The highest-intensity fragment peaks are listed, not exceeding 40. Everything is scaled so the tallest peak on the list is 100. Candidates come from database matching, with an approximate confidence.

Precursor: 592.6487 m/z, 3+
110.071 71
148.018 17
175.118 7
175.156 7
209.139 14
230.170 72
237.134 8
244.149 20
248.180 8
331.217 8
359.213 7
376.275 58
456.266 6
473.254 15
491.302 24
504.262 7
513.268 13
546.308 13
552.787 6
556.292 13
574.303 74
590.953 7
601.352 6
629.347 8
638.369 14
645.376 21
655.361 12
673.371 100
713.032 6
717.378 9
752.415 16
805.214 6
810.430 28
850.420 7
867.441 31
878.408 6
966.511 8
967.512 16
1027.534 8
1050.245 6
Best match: [TMT6plex]-ENTVHVDNFDK[TMT6plex] [almost certain, 99%]
Molecular formula: C72[13C]8H124N18[15N]2O25
Precursor mass error: -0.7 ppm
Share of listed intensity explained: 79%
Cleavages seen: 10 of 10
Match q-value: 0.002
Protein match: Collagen alpha-5(VI) chain (Col6a5, A6H584)
Protein positions: 1001-1011
Protein's organism: Mus musculus
Stretches of unproven order: none
Labelled peaks:
- immonium H, 110.071
- internal VH-CO, 209.139
- tag ion, 230.170
- internal VH, 237.134
- a1, 331.217
- b1, 359.213
- y1, 376.275
- b2, 473.254
- y2, 491.302
- a3, 546.308
- b3-H2O, 556.292
- b3, 574.303
- y3, 638.369
- a4, 645.376
- b4-H2O, 655.361
- b4, 673.371
- y4, 752.415
- b5, 810.430
- y5-NH3, 850.420
- y5, 867.441
- y6, 966.511

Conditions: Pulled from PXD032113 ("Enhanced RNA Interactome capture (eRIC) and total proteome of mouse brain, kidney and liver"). The sample is from Mus musculus. Experimental condition: strain: C57BL/6J; genotype: wild type. Proteins were cut into peptides with trypsin. The spectra were recorded on Orbitrap Fusion Lumos.